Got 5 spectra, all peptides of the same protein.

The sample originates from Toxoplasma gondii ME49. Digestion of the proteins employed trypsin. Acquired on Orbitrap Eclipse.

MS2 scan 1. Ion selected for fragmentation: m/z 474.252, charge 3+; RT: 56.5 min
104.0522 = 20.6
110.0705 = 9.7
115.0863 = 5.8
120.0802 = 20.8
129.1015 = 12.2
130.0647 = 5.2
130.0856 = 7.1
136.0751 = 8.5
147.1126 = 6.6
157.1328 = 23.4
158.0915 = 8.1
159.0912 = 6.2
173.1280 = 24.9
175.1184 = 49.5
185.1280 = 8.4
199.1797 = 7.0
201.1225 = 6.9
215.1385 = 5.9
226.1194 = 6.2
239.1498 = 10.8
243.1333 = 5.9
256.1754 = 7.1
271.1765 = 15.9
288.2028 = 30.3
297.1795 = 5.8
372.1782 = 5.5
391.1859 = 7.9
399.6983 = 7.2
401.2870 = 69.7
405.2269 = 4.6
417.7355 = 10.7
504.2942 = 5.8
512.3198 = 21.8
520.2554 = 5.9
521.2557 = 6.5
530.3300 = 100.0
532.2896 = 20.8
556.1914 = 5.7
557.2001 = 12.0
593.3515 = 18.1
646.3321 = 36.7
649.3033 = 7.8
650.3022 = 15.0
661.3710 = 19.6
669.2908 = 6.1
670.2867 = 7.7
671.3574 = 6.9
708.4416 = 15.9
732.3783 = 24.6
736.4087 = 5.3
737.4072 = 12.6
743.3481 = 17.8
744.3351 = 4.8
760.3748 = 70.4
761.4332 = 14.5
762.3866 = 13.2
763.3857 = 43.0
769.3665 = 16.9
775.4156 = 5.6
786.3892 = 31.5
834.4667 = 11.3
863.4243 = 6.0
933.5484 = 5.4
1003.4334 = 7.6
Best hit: VRFENNMELLR
ID confidence: confident, 99%
Fragment ions: 175.12 y1; 288.20 y2; 401.29 y3; 530.33 y4; 661.37 y5; 775.42 y6; 256.18 b2; 532.29 b4; 646.33 b5; 760.37 b6; 158.09 y1-NH3; 271.18 y2-NH3; 512.32 y4-H2O; 239.15 b2-NH3; 120.08 b2-NH3++; 743.35 b6-NH3; 372.18 b6-NH3++; 1003.43 b8-NH3; 504.29 a4; 732.38 a6; 215.14 EL-CO internal; 243.13 EL internal; 104.05 immonium M

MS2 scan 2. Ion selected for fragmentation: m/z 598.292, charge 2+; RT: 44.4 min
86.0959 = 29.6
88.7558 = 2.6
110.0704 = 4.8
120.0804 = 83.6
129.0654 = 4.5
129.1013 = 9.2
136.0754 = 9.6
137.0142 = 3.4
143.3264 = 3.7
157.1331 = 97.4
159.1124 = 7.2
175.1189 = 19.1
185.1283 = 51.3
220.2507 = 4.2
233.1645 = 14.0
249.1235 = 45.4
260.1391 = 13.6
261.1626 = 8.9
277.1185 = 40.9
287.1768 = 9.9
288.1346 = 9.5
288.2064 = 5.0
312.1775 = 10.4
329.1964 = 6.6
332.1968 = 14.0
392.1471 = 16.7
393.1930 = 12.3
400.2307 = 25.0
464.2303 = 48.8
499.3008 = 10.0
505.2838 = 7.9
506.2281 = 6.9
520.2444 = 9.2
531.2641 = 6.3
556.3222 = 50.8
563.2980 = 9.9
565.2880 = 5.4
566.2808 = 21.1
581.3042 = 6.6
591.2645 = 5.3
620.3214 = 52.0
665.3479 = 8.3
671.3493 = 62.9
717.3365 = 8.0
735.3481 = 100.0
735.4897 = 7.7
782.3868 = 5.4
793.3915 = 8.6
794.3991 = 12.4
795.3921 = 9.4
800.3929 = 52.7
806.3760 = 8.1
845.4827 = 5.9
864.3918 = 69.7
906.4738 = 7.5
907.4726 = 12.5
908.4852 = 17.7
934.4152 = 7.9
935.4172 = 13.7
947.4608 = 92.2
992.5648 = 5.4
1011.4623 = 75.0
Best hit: AIFEDGVAAM[+15.9949]R
ID confidence: confident, 99%
Fragment ions: 175.12 y1; 393.19 y3; 464.23 y4; 563.30 y5; 620.32 y6; 735.35 y7; 864.39 y8; 1011.46 y9; 506.23 y9++; 185.13 b2; 332.20 b3; 329.20 y3-CH4SO; 400.23 y4-CH4SO; 499.30 y5-CH4SO; 556.32 y6-CH4SO; 671.35 y7-CH4SO; 717.34 y7-H2O; 800.39 y8-CH4SO; 947.46 y9-CH4SO; 157.13 a2; 233.16 IF-CO internal; 249.12 FE-CO internal; 261.16 IF internal; 277.12 FE internal; 392.15 FED internal; 86.10 immonium L/I; 120.08 immonium F

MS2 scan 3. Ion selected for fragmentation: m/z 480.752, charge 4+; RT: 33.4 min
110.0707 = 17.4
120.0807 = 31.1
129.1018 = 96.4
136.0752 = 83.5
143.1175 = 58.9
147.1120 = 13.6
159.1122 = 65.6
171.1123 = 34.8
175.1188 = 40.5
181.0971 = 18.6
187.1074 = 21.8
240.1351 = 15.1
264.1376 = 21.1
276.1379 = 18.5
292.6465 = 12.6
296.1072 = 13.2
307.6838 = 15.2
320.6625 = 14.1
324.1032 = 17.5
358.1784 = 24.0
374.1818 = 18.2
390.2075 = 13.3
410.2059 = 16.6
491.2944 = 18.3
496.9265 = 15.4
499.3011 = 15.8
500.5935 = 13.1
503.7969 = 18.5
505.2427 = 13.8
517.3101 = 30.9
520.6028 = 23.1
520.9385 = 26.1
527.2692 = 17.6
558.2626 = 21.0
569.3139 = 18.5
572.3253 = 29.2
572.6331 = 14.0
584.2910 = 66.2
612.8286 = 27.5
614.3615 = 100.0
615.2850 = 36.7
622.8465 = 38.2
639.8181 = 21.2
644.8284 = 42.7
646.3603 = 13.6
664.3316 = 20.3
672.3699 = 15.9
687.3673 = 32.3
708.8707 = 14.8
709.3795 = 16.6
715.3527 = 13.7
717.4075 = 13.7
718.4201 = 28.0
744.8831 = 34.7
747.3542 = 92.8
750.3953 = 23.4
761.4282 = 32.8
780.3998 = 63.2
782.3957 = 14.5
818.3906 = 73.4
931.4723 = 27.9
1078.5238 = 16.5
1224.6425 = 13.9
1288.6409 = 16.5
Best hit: VASVM[+15.9949]KPLM[+15.9949]IAYGHQSR
ID confidence: confident, 99%
Fragment ions: 175.12 y1; 390.21 y3; 527.27 y4; 264.14 y4++; 584.29 y5; 292.65 y5++; 747.35 y6; 374.18 y6++; 818.39 y7; 931.47 y8; 1078.52 y9; 1288.64 y11; 644.83 y11++; 708.87 y12++; 782.40 y13++; 171.11 b2; 1224.64 y11-CH4SO; 612.83 y11-CH4SO++; 750.40 y13-CH4SO++; 240.14 b3-H2O; 143.12 a2; 358.18 PLM[+15.9949] internal; 110.07 immonium H; 136.08 immonium Y

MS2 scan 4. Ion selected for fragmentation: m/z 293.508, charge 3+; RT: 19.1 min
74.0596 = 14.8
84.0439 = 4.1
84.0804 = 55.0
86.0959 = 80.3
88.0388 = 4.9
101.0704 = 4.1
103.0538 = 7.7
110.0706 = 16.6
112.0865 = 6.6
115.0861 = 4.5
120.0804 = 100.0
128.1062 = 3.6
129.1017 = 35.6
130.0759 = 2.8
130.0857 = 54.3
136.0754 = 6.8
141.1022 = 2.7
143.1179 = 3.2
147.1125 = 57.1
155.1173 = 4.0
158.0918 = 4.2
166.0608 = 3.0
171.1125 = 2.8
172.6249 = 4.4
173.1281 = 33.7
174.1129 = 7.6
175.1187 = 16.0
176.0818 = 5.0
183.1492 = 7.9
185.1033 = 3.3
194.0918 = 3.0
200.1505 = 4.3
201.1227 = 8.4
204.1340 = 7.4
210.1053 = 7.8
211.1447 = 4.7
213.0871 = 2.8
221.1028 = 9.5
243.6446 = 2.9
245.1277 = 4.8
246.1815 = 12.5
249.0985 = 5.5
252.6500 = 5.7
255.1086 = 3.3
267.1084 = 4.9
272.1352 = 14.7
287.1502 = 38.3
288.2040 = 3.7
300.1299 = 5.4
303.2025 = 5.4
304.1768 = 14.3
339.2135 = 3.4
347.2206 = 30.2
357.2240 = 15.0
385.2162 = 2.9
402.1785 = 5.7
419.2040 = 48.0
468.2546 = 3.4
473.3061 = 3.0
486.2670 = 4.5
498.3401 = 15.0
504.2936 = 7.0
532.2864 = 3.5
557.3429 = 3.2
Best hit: FRDLTVK
ID confidence: probable, 90%
Fragment ions: 147.11 y1; 74.06 y1++; 246.18 y2; 304.18 b2; 419.20 b3; 210.11 b3++; 532.29 b4; 129.10 y1-H2O; 130.09 y1-NH3; 287.15 b2-NH3; 402.18 b3-NH3; 504.29 a4; 173.13 TV-CO internal; 201.12 TV internal; 272.14 RD internal; 385.22 RDL internal; 486.27 RDLT internal; 84.08 immonium K-NH3; 86.10 immonium L/I; 88.04 immonium D; 112.09 immonium R-NH3; 120.08 immonium F

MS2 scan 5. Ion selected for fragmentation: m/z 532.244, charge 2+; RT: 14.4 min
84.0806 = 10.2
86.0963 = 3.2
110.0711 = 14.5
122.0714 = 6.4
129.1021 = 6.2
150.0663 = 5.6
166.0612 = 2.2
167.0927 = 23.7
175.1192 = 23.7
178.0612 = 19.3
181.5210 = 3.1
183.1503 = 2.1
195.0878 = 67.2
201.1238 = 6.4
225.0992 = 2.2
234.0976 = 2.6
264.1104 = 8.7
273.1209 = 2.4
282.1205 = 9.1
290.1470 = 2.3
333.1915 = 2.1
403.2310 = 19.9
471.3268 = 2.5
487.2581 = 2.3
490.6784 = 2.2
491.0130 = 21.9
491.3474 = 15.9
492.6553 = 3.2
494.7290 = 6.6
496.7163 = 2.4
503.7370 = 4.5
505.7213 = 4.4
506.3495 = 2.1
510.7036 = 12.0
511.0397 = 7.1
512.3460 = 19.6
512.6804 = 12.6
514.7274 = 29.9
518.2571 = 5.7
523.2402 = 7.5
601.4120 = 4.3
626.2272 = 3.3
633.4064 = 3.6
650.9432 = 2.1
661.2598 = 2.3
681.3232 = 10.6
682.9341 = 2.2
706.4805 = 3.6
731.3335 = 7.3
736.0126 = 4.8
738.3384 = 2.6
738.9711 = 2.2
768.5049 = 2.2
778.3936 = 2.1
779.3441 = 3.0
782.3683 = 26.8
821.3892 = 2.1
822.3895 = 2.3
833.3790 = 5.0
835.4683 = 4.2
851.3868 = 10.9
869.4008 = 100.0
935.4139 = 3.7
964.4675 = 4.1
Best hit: GHSTYDIDR
ID confidence: confident, 99%
Fragment ions: 175.12 y1; 290.15 y2; 403.23 y3; 518.26 y4; 681.32 y5; 782.37 y6; 869.40 y7; 503.74 y8++; 195.09 b2; 282.12 b3; 661.26 b6; 273.12 y2-NH3; 851.39 y7-H2O; 494.73 y8-H2O++; 264.11 b3-H2O; 167.09 a2; 523.24 p-H2O++; 225.10 HS internal; 86.10 immonium L/I; 110.07 immonium H

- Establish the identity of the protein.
  Uncharacterized protein (TGME49_312420, S8EY22).

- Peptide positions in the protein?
  VRFENNMELLR (239-249), VASVMKPLMIAYGHQSR (382-398), FRDLTVK (432-438), AIFEDGVAAMR (581-591), GHSTYDIDR (1053-1061).

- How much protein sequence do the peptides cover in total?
  Coverage 5% (55/1086 residues).